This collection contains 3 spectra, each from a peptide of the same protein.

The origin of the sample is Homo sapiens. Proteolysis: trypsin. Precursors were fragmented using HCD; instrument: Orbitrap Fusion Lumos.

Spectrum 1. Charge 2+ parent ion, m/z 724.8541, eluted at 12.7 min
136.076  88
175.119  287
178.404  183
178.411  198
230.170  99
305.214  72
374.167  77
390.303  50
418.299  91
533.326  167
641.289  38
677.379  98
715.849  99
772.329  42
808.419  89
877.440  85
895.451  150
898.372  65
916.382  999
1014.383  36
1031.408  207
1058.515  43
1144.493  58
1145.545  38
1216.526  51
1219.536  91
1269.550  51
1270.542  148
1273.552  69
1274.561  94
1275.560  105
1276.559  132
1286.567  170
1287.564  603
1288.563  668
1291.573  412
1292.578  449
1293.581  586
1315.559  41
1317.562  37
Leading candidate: [+304.2071]-LDGSMSYSER
Match probability: 99%
Annotated peaks: 916.38 y8+; 175.12 y1+; 1031.41 y9+; 533.33 b2+; 895.45 b6+; 715.85 prec-H2O++; 677.38 b4+; 418.30 b1+; 808.42 b5+; 136.08 Y immonium; 877.44 b6-H2O+; 374.17 y3-NH3+; 305.21 whole tag; 898.37 y8-H2O+; 390.30 a1+; 1058.52 b7+; 772.33 y6+; 641.29 y5+; 1145.55 b8+; 1014.38 y9-NH3+

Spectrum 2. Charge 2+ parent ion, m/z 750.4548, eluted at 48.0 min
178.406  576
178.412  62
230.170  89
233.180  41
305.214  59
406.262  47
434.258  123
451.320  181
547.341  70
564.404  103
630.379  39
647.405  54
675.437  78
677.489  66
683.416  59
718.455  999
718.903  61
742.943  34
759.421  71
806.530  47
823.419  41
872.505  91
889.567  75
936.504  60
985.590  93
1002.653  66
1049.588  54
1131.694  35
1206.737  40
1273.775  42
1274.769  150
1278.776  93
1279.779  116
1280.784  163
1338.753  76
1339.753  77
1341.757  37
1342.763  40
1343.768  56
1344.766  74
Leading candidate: [+304.2071]-ELM[+15.9949]ELLK[+304.2071]
Match probability: 99%
Annotated peaks: 718.46 prec-CH4SO++; 451.32 y1+; 434.26 b1+; 564.40 y2+; 985.59 b6-CH4SO+; 872.51 b5-CH4SO+; 889.57 y5-CH4SO+; 759.42 b4-CH4SO+; 547.34 b2+; 677.49 y3+; 1002.65 y6-CH4SO+; 936.50 b5+; 305.21 whole tag; 1049.59 b6+; 806.53 y4+; 406.26 a1+; 823.42 b4+; 630.38 b3-CH4SO+

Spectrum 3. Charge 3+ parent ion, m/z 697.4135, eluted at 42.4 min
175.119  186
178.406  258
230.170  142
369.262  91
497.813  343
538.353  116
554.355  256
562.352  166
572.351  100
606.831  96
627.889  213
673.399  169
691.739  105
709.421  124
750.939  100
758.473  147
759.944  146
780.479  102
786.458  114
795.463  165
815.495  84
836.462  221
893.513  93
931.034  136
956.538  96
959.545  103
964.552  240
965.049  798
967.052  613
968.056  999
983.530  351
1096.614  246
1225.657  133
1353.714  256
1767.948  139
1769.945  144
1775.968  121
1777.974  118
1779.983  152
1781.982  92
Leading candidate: [+304.2071]-K[+304.2071]QEIFYTAIVNR
Match probability: 99%
Annotated peaks: 983.53 y8+; 497.81 b3++; 554.36 b4++; 1353.71 y11+; 1096.61 y9+; 836.46 y7+; 627.89 b5++; 175.12 y1+; 673.40 y6+; 795.46 b8++; 759.94 b7++; 1225.66 y10+; 709.42 b6++; 786.46 b8-H2O++; 691.74 prec-NH3+++; 750.94 b7-H2O++; 572.35 y5+; 369.26 b1++

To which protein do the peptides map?
Lymphoid-specific helicase (HELLS, Q9NRZ9).

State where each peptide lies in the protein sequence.
KQEIFYTAIVNR (475-486), LDGSMSYSER (645-654), ELMELLK (770-776).

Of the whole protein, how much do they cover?
The coverage comes to 29 of 838 residues, or 3%.